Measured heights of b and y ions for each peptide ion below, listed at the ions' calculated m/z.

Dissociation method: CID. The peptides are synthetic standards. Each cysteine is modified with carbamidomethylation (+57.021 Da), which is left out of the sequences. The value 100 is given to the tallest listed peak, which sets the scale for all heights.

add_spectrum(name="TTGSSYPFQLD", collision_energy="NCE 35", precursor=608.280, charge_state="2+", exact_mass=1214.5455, peaks=[(203.103, 1, "b2"), (247.129, 38, "y2"), (260.124, 1, "b3"), (347.156, 1, "b4"), (375.187, 9, "y3"), (434.188, 12, "b5"), (522.256, 7, "y4"), (597.251, 57, "b6"), (619.309, 100, "y5"), (694.304, 2, "b7"), (782.372, 29, "y6"), (841.373, 11, "b8"), (869.404, 1, "y7"), (956.436, 1, "y8"), (969.431, 62, "b9"), (1013.457, 1, "y9"), (1082.515, 5, "b10"), (1114.505, 1, "y10")])

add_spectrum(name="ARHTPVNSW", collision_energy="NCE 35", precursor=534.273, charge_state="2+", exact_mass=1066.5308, peaks=[(205.097, 16, "y1"), (228.146, 13, "b2"), (233.630, 1, "b4(2+)"), (282.156, 1, "b5(2+)"), (292.129, 29, "y2"), (331.690, 7, "b6(2+)"), (365.204, 9, "b3"), (388.712, 34, "b7(2+)"), (406.172, 17, "y3"), (432.228, 100, "b8(2+)"), (466.252, 57, "b4"), (505.241, 5, "y4"), (563.305, 1, "b5"), (602.293, 75, "y5"), (662.373, 40, "b6"), (703.341, 9, "y6"), (776.416, 39, "b7"), (840.400, 8, "y7"), (863.448, 14, "b8")])

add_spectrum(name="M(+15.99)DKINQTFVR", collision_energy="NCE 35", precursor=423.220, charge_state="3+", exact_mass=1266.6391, peaks=[(137.597, 1, "y2(2+)"), (175.119, 33, "y1"), (196.086, 1, "b3(2+)"), (211.132, 5, "y3(2+)"), (252.628, 2, "b4(2+)"), (261.655, 7, "y4(2+)"), (263.070, 6, "b2"), (274.187, 31, "y2"), (309.649, 18, "b5(2+)"), (325.685, 10, "y5(2+)"), (373.679, 61, "b6(2+)"), (382.706, 13, "y6(2+)"), (421.256, 5, "y3"), (424.203, 1, "b7(2+)"), (439.248, 3, "y7(2+)"), (497.737, 8, "b8(2+)"), (503.296, 14, "y8(2+)"), (504.249, 21, "b4"), (522.303, 100, "y4"), (560.809, 25, "y9(2+)"), (618.292, 14, "b5"), (650.362, 11, "y5"), (746.350, 10, "b6"), (764.405, 1, "y6"), (847.398, 2, "b7"), (877.489, 1, "y7"), (994.466, 1, "b8")])

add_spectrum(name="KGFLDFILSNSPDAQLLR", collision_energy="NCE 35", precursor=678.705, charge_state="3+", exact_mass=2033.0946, peaks=[(265.176, 1, "y4(2+)"), (288.203, 7, "y2"), (333.192, 1, "b3"), (354.689, 1, "b6(2+)"), (401.287, 8, "y3"), (406.735, 65, "y7(2+)"), (411.231, 1, "b7(2+)"), (446.276, 2, "b4"), (450.251, 8, "y8(2+)"), (467.773, 8, "b8(2+)"), (507.272, 6, "y9(2+)"), (511.289, 9, "b9(2+)"), (529.346, 7, "y4"), (550.788, 7, "y10(2+)"), (561.303, 3, "b5"), (568.311, 5, "b10(2+)"), (600.383, 11, "y5"), (607.330, 4, "y11(2+)"), (611.827, 62, "b11(2+)"), (663.872, 1, "y12(2+)"), (708.372, 6, "b6"), (715.410, 8, "y6"), (717.867, 2, "b13(2+)"), (737.407, 1, "y13(2+)"), (794.920, 2, "y14(2+)"), (812.462, 100, "y7"), (817.415, 8, "b15(2+)"), (821.456, 23, "b7"), (899.495, 14, "y8"), (934.540, 22, "b8"), (953.507, 1, "y17(2+)"), (1013.537, 6, "y9"), (1021.572, 10, "b9"), (1100.569, 3, "y10"), (1135.615, 14, "b10"), (1213.654, 1, "y11"), (1222.647, 10, "b11"), (1326.738, 1, "y12"), (1434.726, 1, "b13"), (1505.763, 1, "b14")])

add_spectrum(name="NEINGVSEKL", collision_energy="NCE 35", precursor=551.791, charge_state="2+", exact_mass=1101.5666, peaks=[(244.093, 53, "b2"), (260.197, 16, "y2"), (288.174, 1, "y5(2+)"), (316.684, 1, "y6(2+)"), (357.177, 62, "b3"), (373.706, 1, "y7(2+)"), (389.239, 7, "y3"), (430.248, 9, "y8(2+)"), (471.220, 20, "b4"), (476.271, 64, "y4"), (486.243, 29, "b9(2+)"), (494.769, 18, "y9(2+)"), (528.241, 4, "b5"), (575.340, 8, "y5"), (627.310, 28, "b6"), (632.361, 34, "y6"), (714.342, 3, "b7"), (746.404, 84, "y7"), (843.384, 13, "b8"), (859.488, 100, "y8"), (971.479, 7, "b9"), (988.531, 1, "y9")])